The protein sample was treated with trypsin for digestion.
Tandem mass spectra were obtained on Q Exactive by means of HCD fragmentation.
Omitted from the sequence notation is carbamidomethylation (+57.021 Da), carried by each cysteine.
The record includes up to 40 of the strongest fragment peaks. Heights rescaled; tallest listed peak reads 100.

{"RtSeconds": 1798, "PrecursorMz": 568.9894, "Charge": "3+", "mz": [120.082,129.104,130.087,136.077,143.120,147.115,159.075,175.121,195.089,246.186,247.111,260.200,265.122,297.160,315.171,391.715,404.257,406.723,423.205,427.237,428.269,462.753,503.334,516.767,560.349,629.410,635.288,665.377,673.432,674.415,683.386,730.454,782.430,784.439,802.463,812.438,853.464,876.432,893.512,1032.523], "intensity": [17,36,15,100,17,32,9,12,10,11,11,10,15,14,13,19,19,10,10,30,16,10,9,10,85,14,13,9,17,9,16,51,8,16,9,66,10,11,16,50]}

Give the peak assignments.
y1+ +K at 147.12 | y2+ +V at 246.19 | y4+ +SA at 404.26 | y5+ +V at 503.33 | y6+ +G at 560.35 | y7+ +I at 673.43 | y8+ +G at 730.45 | y9+ +Y at 893.51 | y16++ at 802.46 | b2+ +TG at 159.08 | b4+ +LR at 428.27 | b7+ +PGT at 683.39 | b8+ +E at 812.44 | b8++ at 406.72 | b10+ +YG at 1032.52 | b10++ at 516.77 | y1-H2O+ at 129.10 | y1-NH3+ at 130.09 | b7-H2O+ at 665.38 | a8+ at 784.44 | internal GVSA at 315.17 | Imm-Y at 136.08

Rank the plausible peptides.
* TGLRPGTEYGIGVSAVK	0.99

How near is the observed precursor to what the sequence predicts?
Expected m/z 568.9808; deviation +15.1 ppm.

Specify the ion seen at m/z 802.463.
The ion observed at m/z 802.463 is y16++. It represents the last 16 residues (GLRPGTEYGIGVSAVK), charge 2+.